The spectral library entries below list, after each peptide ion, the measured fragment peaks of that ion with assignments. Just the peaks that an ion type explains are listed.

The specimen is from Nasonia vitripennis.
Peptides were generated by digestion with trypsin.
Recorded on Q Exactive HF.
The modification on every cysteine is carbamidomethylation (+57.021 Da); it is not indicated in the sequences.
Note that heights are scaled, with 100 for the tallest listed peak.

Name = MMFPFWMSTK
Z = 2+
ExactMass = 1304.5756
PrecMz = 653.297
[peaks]
(104.053 18) = imm M
(120.081 100) = imm F
(129.102 28) = y1-H2O
(130.086 13) = y1-NH3
(147.112 17) = y1
(159.091 7) = imm W
(217.132 7) = internal-FP-CO
(235.093 45) = a2
(245.127 7) = internal-FP
(248.160 11) = y2
(263.087 45) = b2
(335.190 8) = y3
(431.203 12) = internal-PFW
(448.720 16) = y7 2+
(466.232 10) = y4
(522.251 7) = y8 2+
(799.378 12) = y6
(896.430 55) = y7
(1043.501 20) = y8
Confidence in the match: 99%

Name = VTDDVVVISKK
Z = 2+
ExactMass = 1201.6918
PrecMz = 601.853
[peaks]
(84.081 32) = imm K-NH3
(86.097 42) = imm L/I
(129.102 100) = y1-H2O
(147.113 24) = y1
(173.128 68) = a2
(201.123 52) = b2
(332.108 12) = internal-TDD
(362.239 23) = y3
(431.177 26) = b4
(475.323 20) = y4
(530.243 14) = b5
(552.319 29) = y10 2+
(574.392 26) = y5
(673.460 41) = y6
(772.533 13) = y7
(887.556 18) = y8
(1002.582 56) = y9
(1103.630 21) = y10
Confidence in the match: 99%

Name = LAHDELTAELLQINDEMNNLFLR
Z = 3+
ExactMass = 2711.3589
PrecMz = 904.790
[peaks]
(219.113 11) = b4 2+
(242.149 17) = internal-LQ
(288.202 18) = y2
(435.271 27) = y3
(490.737 18) = b9 2+
(547.279 20) = b10 2+
(548.355 8) = y4
(566.256 9) = b5
(662.398 12) = y5
(679.341 15) = b6
(776.441 27) = y6
(780.387 16) = b7
(833.410 11) = b8-H2O
(851.426 20) = b8
(907.483 28) = y7
(962.460 7) = b9-H2O
(980.466 100) = b9
(1018.518 7) = y8-H2O
(1036.521 30) = y8
(1075.531 7) = b10-H2O
(1093.552 76) = b10
(1151.552 34) = y9
(1206.637 26) = b11
(1247.577 6) = y10-H2O
(1248.571 17) = y10-NH3
(1265.593 88) = y10
(1334.696 17) = b12
(1361.658 12) = y11-NH3
(1378.679 43) = y11
(1489.718 16) = y12-NH3
(1506.734 21) = y12
Confidence in the match: 99%